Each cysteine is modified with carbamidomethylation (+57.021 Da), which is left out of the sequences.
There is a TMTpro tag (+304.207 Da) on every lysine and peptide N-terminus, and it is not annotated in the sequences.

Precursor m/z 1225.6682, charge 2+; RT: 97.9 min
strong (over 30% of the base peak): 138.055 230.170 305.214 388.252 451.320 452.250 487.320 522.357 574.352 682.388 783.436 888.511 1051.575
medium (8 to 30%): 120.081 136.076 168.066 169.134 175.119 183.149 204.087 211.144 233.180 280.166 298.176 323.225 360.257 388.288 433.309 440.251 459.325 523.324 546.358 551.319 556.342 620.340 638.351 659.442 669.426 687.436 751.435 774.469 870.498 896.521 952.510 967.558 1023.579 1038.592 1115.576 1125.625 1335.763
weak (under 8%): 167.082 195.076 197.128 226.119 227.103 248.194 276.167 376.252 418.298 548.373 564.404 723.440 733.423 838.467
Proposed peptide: M[+15.9949]VSISNYPLSAALTCAK - confident
Elemental formula: C95[13C]14H182N22[15N]4O32S2; Precursor error: +0.5 ppm; Cleavages seen: 15 of 16; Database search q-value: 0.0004; Source protein: Ribosomal RNA small subunit methyltransferase NEP1 (Emg1, O35130); Residues: 216-232; Organism: Mus musculus; Measured neutral mass: 2449.322 Da; Residues whose order the peaks leave open: P8-L9
Explained peaks: 136.076: immonium Y | 280.166: int PLS-H2O | 298.176: int PLS | 305.214: cleaved tag | 433.309: y1-H2O | 440.251: int PLSAA | 451.320: y1 | 452.250: b1 | 487.320: b2-CH4SO | 522.357: y2 | 523.324: a2 | 551.319: b2 | 574.352: b3-CH4SO | 620.340: b3-H2O | 638.351: b3 | 682.388: y3 | 687.436: b4-CH4SO | 723.440: a4 | 733.423: b4-H2O | 751.435: b4 | 774.469: b5-CH4SO | 783.436: y4 | 838.467: b5 | 888.511: b6-CH4SO | 896.521: y5 | 952.510: b6 | 967.558: y6 | 1038.592: y7 | 1051.575: b7-CH4SO | 1115.576: b7 | 1125.625: y8 | 1335.763: y10

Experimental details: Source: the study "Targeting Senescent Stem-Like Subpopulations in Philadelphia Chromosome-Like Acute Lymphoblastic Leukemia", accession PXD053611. Organism(s): Mus musculus. Conditions of this sample: run type: fraction series; material: leukemia cells from xenograft; health: CRLF2-rearranged Ph-like B-cell acute lymphoblastic leukemia; treatment: ruxolitinib in vivo; extract: TiO2 phosphopeptide enrichment; mixed channels: ruxolitinib 0, 3, 7, 28, 56 days in two xenograft models; fraction: 16. Peptides were generated by digestion with trypsin. How were the spectra acquired? On Q Exactive HF, using HCD.